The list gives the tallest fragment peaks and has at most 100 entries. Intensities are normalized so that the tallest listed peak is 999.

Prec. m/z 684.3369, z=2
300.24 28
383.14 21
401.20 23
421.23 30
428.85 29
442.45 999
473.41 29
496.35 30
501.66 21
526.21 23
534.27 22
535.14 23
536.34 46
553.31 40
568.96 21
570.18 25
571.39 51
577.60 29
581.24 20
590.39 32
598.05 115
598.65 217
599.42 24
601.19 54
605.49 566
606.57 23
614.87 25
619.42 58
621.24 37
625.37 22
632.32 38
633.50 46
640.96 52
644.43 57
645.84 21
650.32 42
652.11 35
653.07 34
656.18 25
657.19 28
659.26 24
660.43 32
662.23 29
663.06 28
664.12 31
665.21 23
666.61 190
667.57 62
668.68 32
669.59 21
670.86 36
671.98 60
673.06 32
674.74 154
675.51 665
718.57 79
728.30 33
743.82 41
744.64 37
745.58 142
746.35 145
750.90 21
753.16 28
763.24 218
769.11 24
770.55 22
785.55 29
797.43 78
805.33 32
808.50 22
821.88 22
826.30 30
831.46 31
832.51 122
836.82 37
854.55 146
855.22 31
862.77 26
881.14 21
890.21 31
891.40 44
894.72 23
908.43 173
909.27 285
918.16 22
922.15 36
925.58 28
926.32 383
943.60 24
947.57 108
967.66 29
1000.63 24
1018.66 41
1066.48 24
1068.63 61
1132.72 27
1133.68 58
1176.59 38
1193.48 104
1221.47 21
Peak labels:
mz,ion
442.45,y4
605.49,y5
718.57,y6
832.51,y7
947.57,y8
1018.66,y9
1133.68,y10
421.23,b4
536.34,b5
650.32,b6
763.24,b7
926.32,b8
1193.48,b11
1000.63,y9-H2O
745.58,b7-H2O
746.35,b7-NH3
908.43,b8-H2O
909.27,b8-NH3
1176.59,b11-NH3
675.51,precursor-H2O^2+
606.57,y5 M+1
What it could be:
#1 SFDADNLYPAVR (confidence 99%)
Calculated monoisotopic mass: 1366.6517 Da; Precursor mass error: +5.5 ppm; Intensity explained: 57%; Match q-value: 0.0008

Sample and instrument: The study's record names Bathymodiolus thermophilus and Bathymodiolus azoricus. Sample conditions: material: gill tissue. Digestion: trypsin. Fragment m/z values are accurate only to about 0.5.